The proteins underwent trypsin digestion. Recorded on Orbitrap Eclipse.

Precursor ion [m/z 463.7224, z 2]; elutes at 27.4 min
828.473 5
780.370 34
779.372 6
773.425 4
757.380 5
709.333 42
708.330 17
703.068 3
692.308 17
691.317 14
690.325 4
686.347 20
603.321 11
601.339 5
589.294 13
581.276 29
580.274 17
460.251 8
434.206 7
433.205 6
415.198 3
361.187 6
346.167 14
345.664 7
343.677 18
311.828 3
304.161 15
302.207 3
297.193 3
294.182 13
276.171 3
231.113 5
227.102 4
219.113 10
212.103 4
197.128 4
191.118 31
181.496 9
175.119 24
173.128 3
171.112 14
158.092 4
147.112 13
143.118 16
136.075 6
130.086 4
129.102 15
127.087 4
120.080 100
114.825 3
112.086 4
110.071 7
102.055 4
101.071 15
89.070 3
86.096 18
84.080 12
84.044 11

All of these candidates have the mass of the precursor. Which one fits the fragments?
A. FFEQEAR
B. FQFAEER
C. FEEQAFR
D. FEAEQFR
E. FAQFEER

E fits best. Per candidate, the matched b and y ions number 2 for A, 4 for B, 2 for C, 2 for D and 7 for E.

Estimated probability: 0.99
Labelled peaks:
imm(F)	120.080
a2	191.118
y1	175.119
y4	580.274
y5	708.330
y2	304.161
imm(Q)	101.071
imm(E-H2O)	84.044
b2	219.113
y5-H2O++	345.664
y6	779.372
y3	433.205
imm(R-NH3)	112.086
imm(E)	102.055
y1-NH3	158.092
y5-H2O	690.325
y3-H2O	415.198